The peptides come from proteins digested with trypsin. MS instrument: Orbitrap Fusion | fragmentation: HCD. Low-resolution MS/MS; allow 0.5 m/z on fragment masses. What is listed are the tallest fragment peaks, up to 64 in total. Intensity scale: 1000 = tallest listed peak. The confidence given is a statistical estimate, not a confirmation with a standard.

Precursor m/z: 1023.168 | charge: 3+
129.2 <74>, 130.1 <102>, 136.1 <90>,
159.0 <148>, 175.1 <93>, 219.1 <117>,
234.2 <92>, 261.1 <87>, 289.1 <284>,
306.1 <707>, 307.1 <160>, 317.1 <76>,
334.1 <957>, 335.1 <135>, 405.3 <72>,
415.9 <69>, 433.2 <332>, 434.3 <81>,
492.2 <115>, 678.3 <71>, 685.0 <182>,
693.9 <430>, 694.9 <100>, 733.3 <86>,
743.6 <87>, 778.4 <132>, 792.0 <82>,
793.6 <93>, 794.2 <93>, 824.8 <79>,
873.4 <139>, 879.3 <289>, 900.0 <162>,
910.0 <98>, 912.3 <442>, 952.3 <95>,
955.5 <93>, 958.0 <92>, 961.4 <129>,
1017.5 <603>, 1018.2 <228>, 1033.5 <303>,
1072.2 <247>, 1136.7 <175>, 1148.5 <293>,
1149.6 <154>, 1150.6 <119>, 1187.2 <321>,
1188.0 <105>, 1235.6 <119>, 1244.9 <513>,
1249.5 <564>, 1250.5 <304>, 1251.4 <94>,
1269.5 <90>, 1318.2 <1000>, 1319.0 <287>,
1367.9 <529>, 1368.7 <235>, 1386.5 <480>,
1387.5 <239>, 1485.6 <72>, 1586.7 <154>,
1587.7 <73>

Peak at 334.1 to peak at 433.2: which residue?
Between the peaks lies a gap of 99.1, matching valine (V), for which the residue mass is 99.1.

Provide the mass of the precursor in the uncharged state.
The value is 3066.482 Da, the product of (m/z − 1.00728) and 3.

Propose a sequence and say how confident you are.
WFVFDTETKDLVTVHTDGNEQLSVMR
Reliability: 0.99

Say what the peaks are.
175.1 = y_1+, 306.1 = y_2+, 492.2 = y_4+, 733.3 = y_6+, 1033.5 = y_9+, 1148.5 = y_10+, 1249.5 = y_11+, 1386.5 = y_12+, 693.9 = y_12++, 1485.6 = y_13+, 743.6 = y_13++, 1586.7 = y_14+, 794.2 = y_14++, 900.0 = y_16++, 1072.2 = y_19++, 1136.7 = y_20++, 1187.2 = y_21++, 1244.9 = y_22++, 1318.2 = y_23++, 879.3 = y_23+++, 1367.9 = y_24++, 912.3 = y_24+++, 961.4 = y_25+++, 334.1 = b_2+, 433.2 = b_3+, 1269.5 = b_10+, 910.0 = b_15++, 1018.2 = b_17++, 289.1 = y_2-NH3+, 1235.6 = y_22-H2O++, 317.1 = b_2-NH3+, 792.0 = b_13++ or y_21+++, 1017.5 = p-H2O+++, 159.0 = immonium W, 434.3 = b_3+ 13C, 1149.6 = y_10+ 13C, 1250.5 = y_11+ 13C, 1387.5 = y_12+ 13C, 1587.7 = y_14+ 13C

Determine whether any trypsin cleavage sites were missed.
1, after K9.

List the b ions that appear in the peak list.
b2, b3, b10, b15 and b17.

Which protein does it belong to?
Echinoderm microtubule-associated protein-like 1 (Eml1, Q05BC3), residues 607 to 632.

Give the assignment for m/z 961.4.
mz=961.4; ion=y_25+++; description=the last 25 residues (FVFDTETKDLVTVHTDGNEQLSVMR), charge 3+